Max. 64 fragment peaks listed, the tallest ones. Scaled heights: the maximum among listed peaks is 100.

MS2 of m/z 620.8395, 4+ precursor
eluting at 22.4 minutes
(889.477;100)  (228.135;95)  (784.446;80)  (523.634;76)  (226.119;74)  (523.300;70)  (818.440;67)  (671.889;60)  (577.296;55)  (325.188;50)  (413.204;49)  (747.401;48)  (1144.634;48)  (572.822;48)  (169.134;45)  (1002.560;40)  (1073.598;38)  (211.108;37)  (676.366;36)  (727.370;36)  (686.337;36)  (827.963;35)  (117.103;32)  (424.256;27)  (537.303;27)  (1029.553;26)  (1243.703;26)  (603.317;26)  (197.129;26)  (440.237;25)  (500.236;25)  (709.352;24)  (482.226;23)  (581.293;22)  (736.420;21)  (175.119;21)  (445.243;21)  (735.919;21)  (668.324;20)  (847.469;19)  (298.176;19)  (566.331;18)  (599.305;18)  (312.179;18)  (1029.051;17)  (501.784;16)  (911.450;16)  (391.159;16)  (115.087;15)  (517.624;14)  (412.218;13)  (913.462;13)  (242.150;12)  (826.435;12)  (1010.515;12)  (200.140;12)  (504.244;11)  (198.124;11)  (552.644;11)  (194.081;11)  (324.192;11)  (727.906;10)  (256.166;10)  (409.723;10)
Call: VQPVTDSVSPQVVAAIAAAVHQHR, almost certain, 99%
Formula: C108H178N34O33
Theoretical neutral mass: 2479.3296 Da
Precursor mass error: -0.3 ppm
Cleavages seen: 20 of 23
From protein: Probable oxaloacetate decarboxylase gamma chain 1 (oadG1, Q9KUH2)
Organism: Vibrio cholerae
Explained peaks:
y1+	175.119
y2+	312.179
y3+	440.237
y4+	577.296
y5+	676.366
y6+	747.401
y7+	818.440
y7++	409.723
y8+	889.477
y8++	445.243
y9+	1002.560
y9++	501.784
y10+	1073.598
y10++	537.303
y11+	1144.634
y11++	572.822
y12+	1243.703
y13++	671.889
y14++	735.919
y15++	784.446
y15+++	523.300
y16++	827.963
y20++	1029.051
b2+	228.135
b3+	325.188
b4+	424.256
b7+	727.370
b8+	826.435
b9+	913.462
b10+	1010.515
b2-NH3+	211.108
b7-H2O+	709.352
a2+	200.140
int. PV-CO	169.134
int. PV	197.129
int. QP-CO	198.124
int. QP	226.119
int. VAA	242.150
int. AAI	256.166
int. PVT	298.176
int. VSPQ	412.218
int. PVTD	413.204
int. PVTDS	500.236
int. PQVVAA	566.331
int. PVTDSV	599.305
y15+++ iso1	523.634
y14++ iso1	736.420
y20++ iso1	1029.553

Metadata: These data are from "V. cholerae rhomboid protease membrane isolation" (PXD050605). Biological source: Vibrio cholerae O1 biovar El Tor str. N16961. The sample: strain: N16961; material: membrane fraction; fraction: gel band 10. Protease for the digest: trypsin. Recorded on Orbitrap Fusion Lumos.